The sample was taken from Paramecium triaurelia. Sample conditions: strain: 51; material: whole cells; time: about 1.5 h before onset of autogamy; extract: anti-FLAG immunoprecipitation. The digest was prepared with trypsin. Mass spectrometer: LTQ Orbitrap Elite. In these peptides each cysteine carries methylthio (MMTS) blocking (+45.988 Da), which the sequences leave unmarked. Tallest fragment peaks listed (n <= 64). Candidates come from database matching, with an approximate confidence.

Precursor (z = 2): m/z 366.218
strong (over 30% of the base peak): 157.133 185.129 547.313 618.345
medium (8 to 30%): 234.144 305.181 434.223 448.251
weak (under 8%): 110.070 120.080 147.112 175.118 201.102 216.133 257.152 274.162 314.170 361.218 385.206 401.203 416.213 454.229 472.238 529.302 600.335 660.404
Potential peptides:
1) IALEASK: 98%
Modifications: none; Elemental formula: C32H58N8O11; Calculated mass: 730.4225 Da; Bond coverage: 6 of 6; Measured neutral mass: 730.421 Da; Order taken from the database: none
Ions assigned: 547.31 y5 | 618.35 y6 | 157.13 a2 | 185.13 b2 | 305.18 y3 | 434.22 y4 | 234.14 y2 | 314.17 int ALE | 416.21 y4-H2O | 147.11 y1 | 529.30 y5-H2O | 274.16 y5++ | 385.21 int ALEA | 600.34 y6-H2O | 216.13 y2-H2O | 401.20 int LEAS